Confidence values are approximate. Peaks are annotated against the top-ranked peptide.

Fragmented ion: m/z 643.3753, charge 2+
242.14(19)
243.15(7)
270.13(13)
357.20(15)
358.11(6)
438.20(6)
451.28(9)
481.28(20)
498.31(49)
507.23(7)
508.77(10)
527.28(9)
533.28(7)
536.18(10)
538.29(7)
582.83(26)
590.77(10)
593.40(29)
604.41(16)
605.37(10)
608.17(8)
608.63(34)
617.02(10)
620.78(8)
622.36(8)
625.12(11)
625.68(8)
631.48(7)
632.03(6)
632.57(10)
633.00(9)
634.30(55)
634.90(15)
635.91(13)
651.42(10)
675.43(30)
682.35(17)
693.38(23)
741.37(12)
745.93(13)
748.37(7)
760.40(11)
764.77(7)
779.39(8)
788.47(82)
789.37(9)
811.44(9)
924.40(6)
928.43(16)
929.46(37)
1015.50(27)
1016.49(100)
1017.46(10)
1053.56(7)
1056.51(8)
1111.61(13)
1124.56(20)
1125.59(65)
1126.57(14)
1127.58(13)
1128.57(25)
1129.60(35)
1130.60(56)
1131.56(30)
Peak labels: y4 498.31 | y6 682.35 | y7 811.44 | y8 924.40 | b3 604.41 | b4 675.43 | b5 788.47 | b8 1111.61 | y4-NH3 481.28 | y5-H2O 593.40 | parent-H2O^2+ 634.30 | b5 13C 789.37
Candidate: (tmtpro)-GLEAIPPER 0.99
Modified residues: a TMTpro tag on the N-terminus | Calculated monoisotopic mass: 1284.7362 Da | Intensity explained: 28% | Bonds covered: 6 of 8 | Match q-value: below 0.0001 | Source protein: 5-methyltetrahydropteroyltriglutamate--homocysteine methyltransferase (metE, A0A291QLD3) | Observed mass: 1284.736 Da

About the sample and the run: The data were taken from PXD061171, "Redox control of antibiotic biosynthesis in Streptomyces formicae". The sample under study is from Streptomyces formicae. Sample details: material: whole-cell biomass; medium: SFM agar; time: 5 days growth. Enzyme used for proteolysis: trypsin. Precursors were fragmented using CID; instrument: Orbitrap Eclipse. Fragment masses are of low resolution, good to about 0.5 m/z.